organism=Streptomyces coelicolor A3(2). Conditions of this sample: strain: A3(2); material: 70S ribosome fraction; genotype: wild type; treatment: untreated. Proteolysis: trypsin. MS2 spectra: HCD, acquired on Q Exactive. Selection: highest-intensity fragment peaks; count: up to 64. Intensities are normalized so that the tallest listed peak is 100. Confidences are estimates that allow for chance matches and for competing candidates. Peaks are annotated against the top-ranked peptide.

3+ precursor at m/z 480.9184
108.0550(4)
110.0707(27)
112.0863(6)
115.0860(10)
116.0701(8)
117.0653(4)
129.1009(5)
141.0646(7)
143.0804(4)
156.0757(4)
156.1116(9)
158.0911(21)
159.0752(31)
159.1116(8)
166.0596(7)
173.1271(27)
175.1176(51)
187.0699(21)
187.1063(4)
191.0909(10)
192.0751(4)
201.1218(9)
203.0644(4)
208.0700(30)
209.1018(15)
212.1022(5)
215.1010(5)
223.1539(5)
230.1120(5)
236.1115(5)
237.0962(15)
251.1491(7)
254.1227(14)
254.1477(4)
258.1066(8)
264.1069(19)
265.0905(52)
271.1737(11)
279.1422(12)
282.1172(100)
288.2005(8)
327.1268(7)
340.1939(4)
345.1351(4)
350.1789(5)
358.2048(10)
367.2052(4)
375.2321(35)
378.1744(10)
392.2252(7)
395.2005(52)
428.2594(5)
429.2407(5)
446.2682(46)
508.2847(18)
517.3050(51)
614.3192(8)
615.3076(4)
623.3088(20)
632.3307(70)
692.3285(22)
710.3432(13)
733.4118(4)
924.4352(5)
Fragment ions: 110.0707 = imm(H) | 112.0863 = imm(R-NH3) | 115.0860 = internal AA-CO | 117.0653 = a1 | 141.0646 = internal AS-H2O | 143.0804 = internal AA | 158.0911 = y1-NH3 | 159.0752 = internal AS | 159.1116 = internal SV-CO | 173.1271 = internal SL-CO | 175.1176 = y1 | 187.0699 = internal DA | 187.1063 = internal SV | 201.1218 = internal SL | 203.0644 = internal DS | 212.1022 = internal AAS-H2O | 215.1010 = internal VD | 223.1539 = internal HL-CO | 230.1120 = internal AAS | 251.1491 = internal HL | 254.1227 = a2 | 258.1066 = internal DAA | 264.1069 = b2-H2O | 271.1737 = y2-NH3 | 282.1172 = b2 | 288.2005 = y2 | 345.1351 = internal DAAS | 358.2048 = y3-NH3 | 367.2052 = a3 | 375.2321 = y3 | 395.2005 = b3 | 428.2594 = y4-H2O | 429.2407 = y4-NH3 | 446.2682 = y4 | 508.2847 = b4 | 517.3050 = y5 | 614.3192 = y6-H2O | 615.3076 = y6-NH3 | 623.3088 = b5 | 632.3307 = y6 | 692.3285 = b6-H2O | 710.3432 = b6 | 924.4352 = b8
Proposed sequence: [Carbamidomethyl]-SHLLDSVDAASLR, probability 0.65; or SH[Carbamidomethyl]LLDSVDAASLR, probability 0.10
Too few site-determining ions to place the modification firmly.